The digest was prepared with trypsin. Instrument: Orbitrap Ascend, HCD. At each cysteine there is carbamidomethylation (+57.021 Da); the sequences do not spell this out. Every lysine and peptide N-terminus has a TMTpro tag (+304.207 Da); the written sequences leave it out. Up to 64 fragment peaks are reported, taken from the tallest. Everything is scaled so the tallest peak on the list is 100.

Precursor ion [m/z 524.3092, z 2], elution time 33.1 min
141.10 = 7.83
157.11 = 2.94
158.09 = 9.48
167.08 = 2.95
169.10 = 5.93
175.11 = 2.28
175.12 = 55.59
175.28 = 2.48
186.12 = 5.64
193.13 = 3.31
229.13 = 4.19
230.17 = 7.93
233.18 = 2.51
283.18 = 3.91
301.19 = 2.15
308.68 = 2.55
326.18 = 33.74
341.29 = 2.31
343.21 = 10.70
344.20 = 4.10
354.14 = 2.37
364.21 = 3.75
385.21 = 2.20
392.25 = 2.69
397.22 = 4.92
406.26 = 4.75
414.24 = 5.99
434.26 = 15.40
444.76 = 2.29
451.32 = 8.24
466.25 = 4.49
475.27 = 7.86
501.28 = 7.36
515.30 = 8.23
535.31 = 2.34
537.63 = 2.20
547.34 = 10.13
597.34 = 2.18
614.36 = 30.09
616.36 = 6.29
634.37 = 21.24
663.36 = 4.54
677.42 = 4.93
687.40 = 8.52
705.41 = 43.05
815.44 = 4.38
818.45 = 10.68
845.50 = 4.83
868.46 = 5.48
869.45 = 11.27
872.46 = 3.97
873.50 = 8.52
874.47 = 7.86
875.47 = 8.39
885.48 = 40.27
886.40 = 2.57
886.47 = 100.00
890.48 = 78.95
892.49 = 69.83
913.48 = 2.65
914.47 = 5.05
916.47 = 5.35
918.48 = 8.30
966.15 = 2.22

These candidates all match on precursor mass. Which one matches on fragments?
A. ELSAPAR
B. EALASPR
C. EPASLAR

ELSAPAR, labeled A. Matching b and y ions: 10 for A, 4 for B and 4 for C.

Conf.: 0.99
Peaks accounted for: 157.11 y1-18, 158.09 y1-17, 175.12 y1, 229.13 y2-17, 326.18 y3-17, 343.21 y3, 397.22 y4-17, 406.26 a1, 414.24 y4, 434.26 b1, 501.28 y5, 515.30 precursor-18^2, 547.34 b2, 597.34 y6-17, 614.36 y6, 616.36 b3-18, 634.37 b3, 677.42 a4, 687.40 b4-18, 705.41 b4, 845.50 a6, 873.50 b6